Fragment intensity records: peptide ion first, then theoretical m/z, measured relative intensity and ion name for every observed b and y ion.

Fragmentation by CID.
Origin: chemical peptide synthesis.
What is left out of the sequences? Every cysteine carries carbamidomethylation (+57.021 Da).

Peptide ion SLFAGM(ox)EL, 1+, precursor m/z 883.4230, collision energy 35
348.192	0.04 b_3
408.180	0.11 y_3
419.229	0.01 b_4
465.201	0.16 y_4
476.250	0.03 b_5
536.238	0.39 y_5
623.286	0.21 b_6
683.307	1.00 y_6
752.328	0.66 b_7

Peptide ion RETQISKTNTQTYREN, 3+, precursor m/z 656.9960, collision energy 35
286.151	0.06 b_2
358.190	0.06 b_6(2+)
387.199	0.03 b_3
418.204	0.12 y_3
472.762	0.28 b_8(2+)
515.257	0.38 b_4
529.783	0.22 b_9(2+)
563.760	0.25 y_9(2+)
580.307	0.06 b_10(2+)
581.268	0.34 y_4
627.807	0.38 y_10(2+)
628.341	1.00 b_5
644.336	0.06 b_11(2+)
671.323	0.06 y_11(2+)
682.315	0.69 y_5
694.860	0.03 b_12(2+)
715.373	0.75 b_6
776.392	0.09 b_13(2+)
810.374	0.50 y_6
842.418	0.06 y_14(2+)
843.468	0.94 b_7
854.442	0.09 b_14(2+)
906.940	0.09 y_15(2+)
911.422	0.47 y_7
918.964	0.12 b_15(2+)
944.516	0.06 b_8
1025.465	0.38 y_8
1058.559	0.03 b_9
1126.512	0.31 y_9

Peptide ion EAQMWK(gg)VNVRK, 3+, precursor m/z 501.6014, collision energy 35
147.113	0.01 y_1
201.087	0.04 b_2
258.666	0.05 y_4(2+)
303.214	0.02 y_2
308.200	0.09 y_5(2+)
329.146	0.01 b_3
402.282	0.03 y_3
429.269	1.00 y_6(2+)
444.705	0.13 b_6(2+)
460.186	0.06 b_4
494.239	0.01 b_7(2+)
516.325	0.06 y_4
522.309	0.73 y_7(2+)
587.829	0.87 y_8(2+)
600.795	0.02 b_9(2+)
615.394	0.06 y_5
646.265	0.24 b_5
651.859	0.22 y_9(2+)
678.846	0.03 b_10(2+)
687.377	0.07 y_10(2+)
888.403	0.02 b_6

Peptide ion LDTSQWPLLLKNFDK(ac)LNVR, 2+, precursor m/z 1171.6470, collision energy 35
388.230	0.03 y_3
501.314	0.04 y_4
545.257	0.03 b_5
671.420	0.61 y_5
731.336	0.08 b_6
778.927	0.01 b_13(2+)
786.447	0.05 y_6
806.483	0.07 y_13(2+)
828.389	0.02 b_7
899.522	0.20 y_14(2+)
921.493	0.02 b_15(2+)
933.515	0.12 y_7
941.473	0.07 b_8
963.552	0.04 y_15(2+)
1007.068	0.05 y_16(2+)
1047.558	0.37 y_8
1054.557	0.07 b_9
1057.591	1.00 y_17(2+)
1084.591	0.01 b_18(2+)
1115.105	0.01 y_18(2+)
1175.653	0.06 y_9
1288.737	0.36 y_10
1295.736	0.01 b_11
1401.821	0.13 y_11
1409.779	0.02 b_12
1514.905	0.06 y_12
1556.847	0.02 b_13
1611.958	0.85 y_13
1671.874	0.31 b_14
1798.037	0.08 y_14
1841.980	0.02 b_15

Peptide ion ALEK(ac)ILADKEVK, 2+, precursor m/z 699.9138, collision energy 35
246.181	0.29 y_2
314.171	0.04 b_3
355.726	0.04 b_6(2+)
375.224	0.09 y_3
458.279	0.01 y_8(2+)
484.277	0.41 b_4
503.319	0.67 y_4
512.805	0.02 b_9(2+)
543.332	0.22 y_9(2+)
577.327	0.05 b_10(2+)
597.361	0.40 b_5
607.853	0.57 y_10(2+)
618.346	0.31 y_5
626.861	0.04 b_11(2+)
664.395	0.18 y_11(2+)
689.383	0.59 y_6
710.445	0.17 b_6
781.482	0.19 b_7
802.467	1.00 y_7
896.509	0.25 b_8
915.551	0.59 y_8
1024.604	0.06 b_9
1085.656	0.16 y_9
1153.646	0.71 b_10
1214.699	0.11 y_10
1252.715	0.33 b_11

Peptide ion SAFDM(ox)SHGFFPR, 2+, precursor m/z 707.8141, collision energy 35
272.172	0.29 y_2
306.145	0.02 b_3
380.698	0.07 y_6(2+)
396.653	0.01 b_7(2+)
419.240	0.43 y_3
421.172	0.09 b_4
424.214	0.02 y_7(2+)
425.163	0.02 b_8(2+)
497.732	0.28 y_8(2+)
498.698	0.09 b_9(2+)
555.245	0.35 y_9(2+)
566.309	0.20 y_4
568.207	0.05 b_5
620.758	0.06 b_11(2+)
623.330	0.97 y_5
628.779	1.00 y_10(2+)
655.239	0.08 b_6
664.298	0.21 y_11(2+)
760.389	0.49 y_6
792.298	0.26 b_7
847.421	0.40 y_7
849.320	0.14 b_8
994.456	0.19 y_8
996.388	0.37 b_9
1109.483	0.15 y_9
1143.456	0.37 b_10
1240.509	0.04 b_11
1256.552	0.03 y_10

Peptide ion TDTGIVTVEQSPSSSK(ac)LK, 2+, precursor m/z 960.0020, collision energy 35
430.302	0.03 y_3
488.235	0.08 b_5
517.334	0.03 y_4
587.304	0.14 b_6
604.366	0.03 y_5
688.351	0.06 b_7
691.398	0.02 y_6
716.388	0.02 y_13(2+)
772.930	0.01 y_14(2+)
787.420	0.15 b_8
788.451	0.62 y_7
801.441	0.02 y_15(2+)
851.965	0.05 y_16(2+)
875.483	0.55 y_8
916.462	0.10 b_9
1003.542	0.25 y_9
1044.521	0.14 b_10
1131.553	0.22 b_11
1132.584	1.00 y_10
1231.653	0.24 y_11
1315.638	0.04 b_13
1332.701	0.54 y_12
1402.670	0.02 b_14
1431.769	0.29 y_13
1489.702	0.01 b_15
1659.807	0.02 b_16
1772.891	0.03 b_17

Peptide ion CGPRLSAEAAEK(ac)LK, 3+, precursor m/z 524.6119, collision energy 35
218.059	0.05 b_2
260.197	0.09 y_2
280.176	0.01 y_4(2+)
292.652	0.03 b_5(2+)
315.112	0.08 b_3
336.168	0.35 b_6(2+)
351.213	0.20 y_6(2+)
371.687	0.14 b_7(2+)
415.735	0.10 y_7(2+)
430.302	0.44 y_3
436.208	0.70 b_8(2+)
451.253	0.09 y_8(2+)
471.213	1.00 b_4
494.769	0.18 y_9(2+)
507.245	0.72 b_10(2+)
551.311	0.04 y_10(2+)
559.345	0.64 y_4
571.767	0.12 b_11(2+)
584.297	0.06 b_5
629.362	0.06 y_11(2+)
630.382	0.97 y_5
656.819	0.33 b_12(2+)
671.329	0.12 b_6
677.888	0.34 y_12(2+)
701.419	0.62 y_6
706.399	0.05 y_13(2+)
713.361	0.37 b_13(2+)
742.366	0.29 b_7
830.462	0.16 y_7
871.409	0.26 b_8
901.499	0.11 y_8
942.446	0.08 b_9
1013.483	0.01 b_10

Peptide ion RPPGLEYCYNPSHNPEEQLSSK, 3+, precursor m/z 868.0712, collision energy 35
254.161	0.01 b_2
321.177	0.06 y_3
407.216	0.01 b_7(2+)
408.235	0.02 b_4
434.261	0.04 y_4
487.232	0.04 b_8(2+)
516.254	0.02 y_9(2+)
521.319	0.03 b_5
562.320	0.07 y_5
568.763	0.09 b_9(2+)
584.783	0.15 y_10(2+)
625.785	0.14 b_10(2+)
628.299	0.02 y_11(2+)
650.362	0.13 b_6
674.311	0.05 b_11(2+)
676.826	0.34 y_12(2+)
691.362	0.12 y_6
717.827	0.07 b_12(2+)
733.847	0.08 y_13(2+)
786.357	0.23 b_13(2+)
813.425	0.11 b_7
815.379	0.05 y_14(2+)
820.405	0.08 y_7
843.378	1.00 b_14(2+)
891.904	0.01 b_15(2+)
895.394	0.01 y_15(2+)
917.457	0.95 y_8
956.426	0.16 b_16(2+)
973.456	0.12 b_8
976.926	0.08 y_16(2+)
1020.947	0.24 b_17(2+)
1031.500	0.48 y_9
1084.976	0.29 b_18(2+)
1097.989	0.01 y_18(2+)
1126.500	0.02 y_19(2+)
1136.519	0.14 b_9
1141.518	0.24 b_19(2+)
1168.559	0.23 y_10
1175.026	0.08 y_20(2+)
1185.034	0.12 b_20(2+)
1223.553	0.21 y_21(2+)
1228.550	0.07 b_21(2+)
1250.562	0.54 b_10
1255.591	0.06 y_11
1352.644	0.18 y_12
1434.647	0.15 b_12
1466.687	0.02 y_13
1571.706	0.03 b_13
1685.749	0.03 b_14

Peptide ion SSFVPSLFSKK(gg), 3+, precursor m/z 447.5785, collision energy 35
175.071	0.17 b_2
238.645	0.01 y_3(2+)
261.156	0.03 y_1
312.179	0.35 y_4(2+)
322.140	0.06 b_3
368.721	0.08 y_5(2+)
389.251	0.07 y_2
412.237	0.02 y_6(2+)
421.208	0.18 b_4
460.764	1.00 y_7(2+)
476.283	0.25 y_3
510.298	0.37 y_8(2+)
518.261	0.01 b_5
583.832	0.84 y_9(2+)
605.293	0.10 b_6
623.351	0.27 y_4
627.348	0.07 y_10(2+)
718.377	0.09 b_7
736.435	0.01 y_5
920.520	0.05 y_7

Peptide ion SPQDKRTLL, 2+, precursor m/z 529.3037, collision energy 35
185.092	0.06 b_2
313.151	0.03 b_3
315.719	0.01 y_5(2+)
407.214	0.06 b_7(2+)
428.178	1.00 b_4
437.261	0.25 y_7(2+)
463.756	0.65 b_8(2+)
485.788	0.57 y_8(2+)
502.335	0.19 y_4
556.273	0.03 b_5
630.430	0.57 y_5
712.374	0.04 b_6
745.457	0.31 y_6
813.421	0.01 b_7
873.515	0.14 y_7

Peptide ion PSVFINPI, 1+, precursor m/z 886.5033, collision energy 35
284.160	0.04 b_3
343.198	0.04 y_3
431.229	0.16 b_4
456.282	0.03 y_4
544.313	0.35 b_5
603.350	0.06 y_5
658.356	1.00 b_6
702.419	0.03 y_6
755.409	0.49 b_7
789.451	0.02 y_7

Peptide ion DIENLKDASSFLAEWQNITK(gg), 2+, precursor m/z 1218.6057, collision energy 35
358.161	0.02 b_3
362.203	0.28 y_2
472.204	0.09 b_4
475.287	0.21 y_3
537.259	0.03 b_10(2+)
585.288	0.28 b_5
589.330	0.22 y_4
610.793	0.05 b_11(2+)
682.354	0.02 y_10(2+)
702.854	0.01 b_13(2+)
713.383	0.07 b_6
717.389	0.09 y_5
725.870	0.03 y_11(2+)
767.375	0.02 b_14(2+)
769.386	0.01 y_12(2+)
828.410	0.39 b_7
860.415	0.04 b_15(2+)
862.418	0.07 y_14(2+)
899.447	0.30 b_8
903.468	1.00 y_6
924.444	0.04 b_16(2+)
926.465	0.07 y_15(2+)
981.466	0.03 b_17(2+)
983.007	0.05 y_16(2+)
986.479	0.18 b_9
1032.511	0.49 y_7
1038.008	0.14 b_18(2+)
1040.029	0.21 y_17(2+)
1073.511	0.16 b_10
1088.531	0.09 b_19(2+)
1103.548	1.00 y_8
1104.550	0.54 y_18(2+)
1220.579	0.02 b_11
1333.663	0.38 b_12
1363.700	0.27 y_10
1404.701	0.38 b_13
1450.733	0.41 y_11
1533.743	0.73 b_14
1537.765	0.34 y_12
1608.802	0.23 y_13
1719.822	0.32 b_15
1723.829	0.22 y_14
1847.881	0.20 b_16
1851.924	0.17 y_15
1961.924	0.09 b_17
1965.008	0.03 y_16

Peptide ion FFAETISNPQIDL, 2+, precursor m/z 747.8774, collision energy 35
247.129	0.08 y_2
295.144	0.02 b_2
360.213	0.03 y_3
366.181	0.04 b_3
488.271	0.02 y_4
495.224	0.14 b_4
585.324	1.00 y_5
596.271	0.06 b_5
699.367	0.21 y_6
709.356	0.44 b_6
786.399	0.49 y_7
796.388	0.10 b_7
899.483	0.10 y_8
910.430	0.66 b_8
1000.531	0.22 y_9
1007.483	0.02 b_9
1129.573	0.03 y_10
1135.542	0.13 b_10
1248.626	0.29 b_11
1363.653	0.04 b_12